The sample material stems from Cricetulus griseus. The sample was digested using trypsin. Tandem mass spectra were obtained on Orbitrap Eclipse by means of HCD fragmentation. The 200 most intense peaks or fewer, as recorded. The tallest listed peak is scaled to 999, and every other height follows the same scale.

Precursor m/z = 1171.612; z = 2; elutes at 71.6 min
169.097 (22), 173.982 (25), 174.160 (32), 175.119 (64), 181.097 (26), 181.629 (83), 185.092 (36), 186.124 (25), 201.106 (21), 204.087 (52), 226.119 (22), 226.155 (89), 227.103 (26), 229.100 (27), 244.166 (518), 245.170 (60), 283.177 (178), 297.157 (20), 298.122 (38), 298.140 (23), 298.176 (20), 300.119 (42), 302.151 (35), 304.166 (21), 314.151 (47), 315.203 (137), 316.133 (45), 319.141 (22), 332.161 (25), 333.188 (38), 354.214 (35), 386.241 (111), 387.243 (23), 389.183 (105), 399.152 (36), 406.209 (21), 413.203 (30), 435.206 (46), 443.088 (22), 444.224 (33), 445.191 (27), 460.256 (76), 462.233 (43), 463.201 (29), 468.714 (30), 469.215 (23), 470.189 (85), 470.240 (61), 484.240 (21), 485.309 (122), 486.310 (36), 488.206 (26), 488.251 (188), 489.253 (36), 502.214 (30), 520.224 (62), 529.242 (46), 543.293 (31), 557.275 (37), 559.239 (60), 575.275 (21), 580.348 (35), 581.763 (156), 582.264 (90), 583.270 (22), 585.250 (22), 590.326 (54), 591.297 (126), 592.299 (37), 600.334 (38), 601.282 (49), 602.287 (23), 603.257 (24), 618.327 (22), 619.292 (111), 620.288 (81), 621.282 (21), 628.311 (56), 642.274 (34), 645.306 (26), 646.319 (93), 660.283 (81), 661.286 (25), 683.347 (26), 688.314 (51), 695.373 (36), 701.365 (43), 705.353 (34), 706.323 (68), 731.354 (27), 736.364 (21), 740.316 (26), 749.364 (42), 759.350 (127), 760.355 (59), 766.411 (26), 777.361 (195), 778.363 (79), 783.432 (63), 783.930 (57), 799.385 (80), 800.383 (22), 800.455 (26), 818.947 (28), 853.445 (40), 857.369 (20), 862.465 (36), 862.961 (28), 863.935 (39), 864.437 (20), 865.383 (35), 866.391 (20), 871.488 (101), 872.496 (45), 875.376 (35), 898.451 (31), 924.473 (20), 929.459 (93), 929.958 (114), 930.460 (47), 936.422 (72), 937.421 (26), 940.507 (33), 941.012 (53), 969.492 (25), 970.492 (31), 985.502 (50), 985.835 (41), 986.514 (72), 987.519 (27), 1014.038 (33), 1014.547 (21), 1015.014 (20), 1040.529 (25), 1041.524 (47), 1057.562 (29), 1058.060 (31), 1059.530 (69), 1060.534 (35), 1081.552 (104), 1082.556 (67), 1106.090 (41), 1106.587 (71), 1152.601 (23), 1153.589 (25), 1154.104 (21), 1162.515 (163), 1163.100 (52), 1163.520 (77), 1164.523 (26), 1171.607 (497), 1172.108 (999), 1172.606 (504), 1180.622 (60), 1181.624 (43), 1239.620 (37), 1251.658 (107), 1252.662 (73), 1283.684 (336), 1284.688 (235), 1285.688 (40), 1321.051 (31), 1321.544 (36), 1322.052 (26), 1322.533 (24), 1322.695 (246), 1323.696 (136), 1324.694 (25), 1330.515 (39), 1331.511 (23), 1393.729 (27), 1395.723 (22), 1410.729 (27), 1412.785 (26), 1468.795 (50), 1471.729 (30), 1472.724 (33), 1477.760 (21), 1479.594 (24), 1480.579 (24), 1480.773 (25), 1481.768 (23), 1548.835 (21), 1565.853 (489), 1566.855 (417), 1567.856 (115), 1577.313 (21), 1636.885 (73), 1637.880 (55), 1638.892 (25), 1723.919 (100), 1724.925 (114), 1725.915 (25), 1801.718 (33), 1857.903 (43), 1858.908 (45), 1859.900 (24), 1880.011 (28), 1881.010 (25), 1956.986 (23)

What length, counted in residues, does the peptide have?
Its length is 24 residues.

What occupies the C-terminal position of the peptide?
Lysine [K].

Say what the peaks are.
1172.108 [prec^2 M+1], 244.166 [y2], 1172.606 [prec^2 M+2], 1171.607 [prec^2], 1565.853 [y16], 1566.855 [y16 M+1], 1283.684 [y13], 1284.688 [y13 M+1], 777.361 [b8], 488.251 [int PSFGV], 283.177 [int PGK], 315.203 [y3], 759.350 [b8-H2O], 591.297 [a6], 485.309 [y5], 1567.856 [y16 M+2], 1724.925 [y18 M+1], 929.958 [b19^2 M+1], 619.292 [b6], 386.241 [y4], 389.183 [int PSFG], 871.488 [y9], 1723.919 [y18], 929.459 [b19^2], 226.155 [y2-H2O], 778.363 [b8 M+1], 1636.885 [y17], 986.514 [y10], 1106.587 [y23^2 M+1], 1059.530 [b11], 706.323 [b7], 783.432 [y16^2], 520.224 [b5], 245.170 [y2 M+1], 760.355 [b8-H2O M+1], 783.930 [y16^2 M+1], 1637.880 [y17 M+1], 941.012 [y20^2 M+1], 1163.100 [prec-NH3^2], 688.314 [b7-H2O], 1468.795 [y15], 601.282 [b6-H2O], 930.460 [b19^2 M+2], 314.151 [int PSF-H2O], 1041.524 [b11-H2O], 435.206 [a4], 872.496 [y9 M+1], 316.133 [b3], 1858.908 [b19 M+1], 1857.903 [b19], 749.364 [a8], 1106.090 [y23^2], 1285.688 [y13 M+2], 298.122 [b3-H2O], 600.334 [y6], 592.299 [a6 M+1], 1239.620 [b13-H2O], 185.092 [int PS], 862.465 [y18^2], 489.253 [int PSFGV M+1], 486.310 [y5 M+1], 1060.534 [b11 M+1], 354.214 [int APGK], 580.348 [int PGKPTV], 1014.038 [y21^2], 1472.724 [b15 M+1], 940.507 [y20^2], 1058.060 [y22^2 M+1], 502.214 [b5-H2O], 413.203 [int PTVD], 1471.729 [b15], 463.201 [b4], 1057.562 [y22^2], 818.947 [y17^2], 1880.011 [y20], 862.961 [y18^2 M+1], 229.100 [b2], 987.519 [y10 M+1], 445.191 [b4-H2O], 800.455 [y8], 1881.010 [y20 M+1], 969.492 [y10-NH3], 1638.892 [y17 M+2], 186.124 [int GK], 332.161 [int PSF], 1725.915 [y18 M+2], 1859.900 [b19 M+2], 1956.986 [b20], 387.243 [y4 M+1], 602.287 [b6-H2O M+1], 169.097 [int AP], 226.119 [int APG], 304.166 [int FGV], 484.240 [int PTVDA], 1014.547 [y21^2 M+1], 1548.835 [y16-NH3], 736.364 [b15^2], 201.106 [a2], 298.176 [y3-NH3]

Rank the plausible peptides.
MPSFGVSAPGKPTVDASLDVAAPK, firm

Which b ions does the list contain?
b2, b3, b4, b5, b6, b7, b8, b11, b15, b19 and b20.

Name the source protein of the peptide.
Protein AHNAK2 isoform X2 (Ahnak2, A0A9J7FZR3), residues 1141 to 1164.

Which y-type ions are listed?
y2, y3, y4, y5, y6, y8, y9, y10, y13, y15, y16, y17, y18, y20, y21, y22 and y23.

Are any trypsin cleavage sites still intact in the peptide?
No missed cleavages.